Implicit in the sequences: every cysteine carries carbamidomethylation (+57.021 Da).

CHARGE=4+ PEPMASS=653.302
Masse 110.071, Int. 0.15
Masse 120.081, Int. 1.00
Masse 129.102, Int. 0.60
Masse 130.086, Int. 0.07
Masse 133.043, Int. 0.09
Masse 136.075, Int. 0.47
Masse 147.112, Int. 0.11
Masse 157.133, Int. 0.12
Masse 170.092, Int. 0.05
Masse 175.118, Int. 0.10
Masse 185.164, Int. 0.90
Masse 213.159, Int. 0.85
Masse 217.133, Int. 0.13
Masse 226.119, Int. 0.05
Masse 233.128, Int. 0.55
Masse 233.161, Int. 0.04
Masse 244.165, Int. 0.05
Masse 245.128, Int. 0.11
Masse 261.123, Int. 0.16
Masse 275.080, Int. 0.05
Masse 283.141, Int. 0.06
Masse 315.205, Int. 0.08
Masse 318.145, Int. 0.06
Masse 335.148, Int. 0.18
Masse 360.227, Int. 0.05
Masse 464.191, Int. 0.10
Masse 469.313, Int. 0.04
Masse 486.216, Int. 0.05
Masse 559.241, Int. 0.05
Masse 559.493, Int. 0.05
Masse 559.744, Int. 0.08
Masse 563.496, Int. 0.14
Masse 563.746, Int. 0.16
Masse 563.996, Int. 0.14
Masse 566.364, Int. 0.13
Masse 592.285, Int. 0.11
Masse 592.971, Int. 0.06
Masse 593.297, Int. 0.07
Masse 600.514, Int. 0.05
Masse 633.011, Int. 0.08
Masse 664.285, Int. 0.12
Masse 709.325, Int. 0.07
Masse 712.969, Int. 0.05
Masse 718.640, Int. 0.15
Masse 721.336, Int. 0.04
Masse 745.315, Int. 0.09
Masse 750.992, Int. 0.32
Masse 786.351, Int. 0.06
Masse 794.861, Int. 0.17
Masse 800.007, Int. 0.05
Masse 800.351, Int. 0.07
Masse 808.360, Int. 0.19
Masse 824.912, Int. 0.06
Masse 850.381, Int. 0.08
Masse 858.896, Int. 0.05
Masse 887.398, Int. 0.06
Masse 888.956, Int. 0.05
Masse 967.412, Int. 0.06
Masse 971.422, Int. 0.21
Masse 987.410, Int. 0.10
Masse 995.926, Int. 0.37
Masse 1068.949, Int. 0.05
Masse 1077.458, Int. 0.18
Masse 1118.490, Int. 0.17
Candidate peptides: {"VLFPYGGCQGNGNKFYSEKECR": 0.99}
Mods: only the fixed ones; Share of listed intensity explained: 77%; Bonds covered: 15 of 21; Source protein: Protein AMBP (AMBP, P02760); Residues: 313-334; Order taken from the database: V1-L2, G7-C8, G10-N11, G12-K14, S17-E18
Annotation:
120.081	immonium F
133.043	immonium C(cam)
136.075	immonium Y
175.118	y1
185.164	a2
213.159	b2
217.133	internal FP-CO
233.128	internal PY-CO
245.128	internal FP
261.123	internal PY
275.080	internal GGC
318.145	internal PYG
335.148	y2
360.227	b3
464.191	y3
486.216	y7++
559.744	y8++
563.496	y19++++
563.746	y19++++ isotope
563.996	y19++++ 2nd isotope
592.285	y4
664.285	y17+++
709.325	y11++
718.640	y18+++
750.992	y19+++
786.351	y13-NH3++
794.861	y13++
800.007	y20+++
808.360	y6
850.381	y14-NH3++
858.896	y14++
967.412	y16++
971.422	y7
987.410	y17-NH3++
995.926	y17++
1068.949	y18-NH3++
1077.458	y18++
1118.490	y8

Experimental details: Sample: Homo sapiens. Experimental condition: material: urine; clinical group: healthy; extract: protein fraction (ultrafiltration retentate, digested); fraction: fraction 7-9; method: LC-MS/MS, Q Exactive. Fragmentation: HCD.